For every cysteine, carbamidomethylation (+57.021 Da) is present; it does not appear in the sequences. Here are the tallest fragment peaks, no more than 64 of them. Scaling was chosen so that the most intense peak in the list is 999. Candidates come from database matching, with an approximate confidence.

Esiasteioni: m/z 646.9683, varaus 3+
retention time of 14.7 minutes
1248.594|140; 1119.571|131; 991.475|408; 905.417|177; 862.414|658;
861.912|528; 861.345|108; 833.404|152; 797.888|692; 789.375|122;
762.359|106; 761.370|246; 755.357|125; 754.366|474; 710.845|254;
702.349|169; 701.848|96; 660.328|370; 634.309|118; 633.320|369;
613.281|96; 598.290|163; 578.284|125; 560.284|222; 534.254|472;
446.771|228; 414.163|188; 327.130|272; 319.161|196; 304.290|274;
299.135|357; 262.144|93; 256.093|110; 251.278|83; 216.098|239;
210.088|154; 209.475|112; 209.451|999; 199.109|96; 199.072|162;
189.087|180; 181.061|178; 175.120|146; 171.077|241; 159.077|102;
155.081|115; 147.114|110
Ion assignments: 147.114: y1, 262.144: y2, 319.161: y3, 534.254: y5, 633.320: y6, 761.370: y7, 862.414: y8, 991.475: y9, 1119.571: y10, 560.284: y10++, 1248.594: y11, 660.328: y12++, 710.845: y13++, 754.366: y14++, 797.888: y15++, 833.404: y16++, 861.912: y17++, 905.417: y18++, 701.848: y13-H2O++, 702.349: y13-NH3++, 789.375: y15-NH3++, 199.072: b2-H2O, 256.093: b3-H2O, 327.130: b4-H2O, 414.163: b5-H2O, 189.087: a2, 159.077: internal-AS, 216.098: internal-SQ
Plausible peptides: {"ESGASSTAEKETQVSQGDK": 0.99}
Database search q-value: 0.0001 | Source protein: ThiF family protein (TGGT1_311500, S7W1Y2) | Species: Toxoplasma gondii | Measured neutral mass: 1937.883 Da

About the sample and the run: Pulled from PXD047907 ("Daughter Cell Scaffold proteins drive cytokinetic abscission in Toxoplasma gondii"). The sample was obtained from Toxoplasma gondii GT1. Sample conditions: material: tachyzoites. enzyme=trypsin. The instrument was Q Exactive.